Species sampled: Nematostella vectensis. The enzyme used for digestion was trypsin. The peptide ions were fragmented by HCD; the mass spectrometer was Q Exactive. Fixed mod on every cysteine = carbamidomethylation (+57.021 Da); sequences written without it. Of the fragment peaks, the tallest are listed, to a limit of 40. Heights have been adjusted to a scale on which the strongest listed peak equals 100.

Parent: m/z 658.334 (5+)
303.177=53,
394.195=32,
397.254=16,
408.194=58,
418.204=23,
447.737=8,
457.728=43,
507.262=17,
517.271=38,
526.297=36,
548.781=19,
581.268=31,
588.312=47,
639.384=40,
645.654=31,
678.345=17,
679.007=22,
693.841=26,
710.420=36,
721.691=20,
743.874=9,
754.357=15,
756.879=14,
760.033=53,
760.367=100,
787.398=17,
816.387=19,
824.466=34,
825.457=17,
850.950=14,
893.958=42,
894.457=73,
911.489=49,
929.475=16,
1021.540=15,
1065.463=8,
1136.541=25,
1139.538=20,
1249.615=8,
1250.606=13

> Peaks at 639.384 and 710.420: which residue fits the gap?
The gap equals 71.036 and corresponds to alanine (A), which has a residue mass of 71.037.

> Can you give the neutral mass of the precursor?
The calculation (m/z − 1.00728) × 5 returns 3286.634 Da.

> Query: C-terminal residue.
It is lysine (K).

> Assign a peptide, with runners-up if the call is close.
GAVHSEPHVVTVNGQHLGDVEDVSNAIEHLK
Match probability: 0.99

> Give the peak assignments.
397.25: y3 | 526.30: y4 | 639.38: y5 | 710.42: y6 | 824.47: y7 | 911.49: y8 | 581.27: b6 | 408.19: b8++ | 457.73: b9++ | 507.26: b10++ | 756.88: b15++ | 645.65: b19+++ | 721.69: b21+++ | 1139.54: b22++ | 760.03: b22+++ | 447.74: y8-NH3++ | 548.78: b11-H2O++ | 760.37: b22+++ iso1
Apparently also in the isolation window: LASTLVHLGEYQAAVDGAR (3+, m/z 657.68): 303.18: y3 | 418.20: y4 | 517.27: y5 | 588.31: y6 | 1249.62: y12